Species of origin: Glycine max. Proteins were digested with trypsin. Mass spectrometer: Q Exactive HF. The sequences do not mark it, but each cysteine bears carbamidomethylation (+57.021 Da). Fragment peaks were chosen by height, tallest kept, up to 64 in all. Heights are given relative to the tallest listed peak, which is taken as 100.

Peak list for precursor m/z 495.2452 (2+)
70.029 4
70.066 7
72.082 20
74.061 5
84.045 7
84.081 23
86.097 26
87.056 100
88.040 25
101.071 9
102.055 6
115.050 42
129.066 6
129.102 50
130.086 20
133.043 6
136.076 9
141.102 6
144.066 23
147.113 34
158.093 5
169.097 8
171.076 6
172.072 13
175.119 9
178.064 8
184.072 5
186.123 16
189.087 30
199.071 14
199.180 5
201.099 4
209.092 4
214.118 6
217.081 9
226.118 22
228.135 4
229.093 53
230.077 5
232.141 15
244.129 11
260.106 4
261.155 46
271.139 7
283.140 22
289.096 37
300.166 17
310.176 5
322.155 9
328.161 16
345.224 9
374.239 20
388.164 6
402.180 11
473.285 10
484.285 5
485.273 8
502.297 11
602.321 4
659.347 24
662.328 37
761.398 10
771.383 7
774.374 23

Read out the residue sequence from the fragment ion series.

The neutral mass calculated from the precursor m/z 495.2452 and charge 2+ is 988.476 Da.

y ladder as read from the C-terminus, with water plus a proton (19.018) as the base:
y1 147.113: +128.095 = K
y2 261.155: +114.042 = N
y3 374.239: +113.084 = L/I
y4 502.297: +128.058 = Q
y5 662.328: +160.031 = C(+57.02)
y6 761.398: +99.070 = V
MH+ - last y ion: 228.09 = a mass that would fit M + P, or N + N

b ladder, starting at 1.007 for a proton, read from the N-terminus:
b 115.050: +114.043 = maybe N, or G + G
b 229.093: +114.043 = N
b 328.161: +99.068 = V

What the steps support is [gap 114.043]NVCQLNK; they leave the rest open. L stands for leucine or isoleucine, which have the same mass.

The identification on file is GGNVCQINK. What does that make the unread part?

GG weighs 114.043, for the gap of 114.043.
The whole peptide comes to 988.476 Da, against 988.476 measured.

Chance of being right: 0.99
Fragment matches:
- immonium V, 72.082
- immonium Q-NH3, 84.045
- immonium K-NH3, 84.081
- immonium L/I, 86.097
- a_2, 87.056
- immonium Q, 101.071
- b_2, 115.050
- y_1-H2O, 129.102
- y_1-NH3, 130.086
- immonium C(cam), 133.043
- y_1, 147.113
- GN internal, 172.072
- NV-CO internal, 186.123
- a_3, 201.099
- NV internal, 214.118
- IN internal, 228.135
- b_3, 229.093
- y_2-NH3, 244.129
- VC internal, 260.106
- y_2, 261.155
- GNV internal, 271.139
- CQ internal, 289.096
- a_4, 300.166
- b_4, 328.161
- y_3, 374.239
- VCQ internal, 388.164
- CQI internal, 402.180
- y_4-H2O, 484.285
- y_4-NH3, 485.273
- y_4, 502.297
- y_5, 662.328
- y_6, 761.398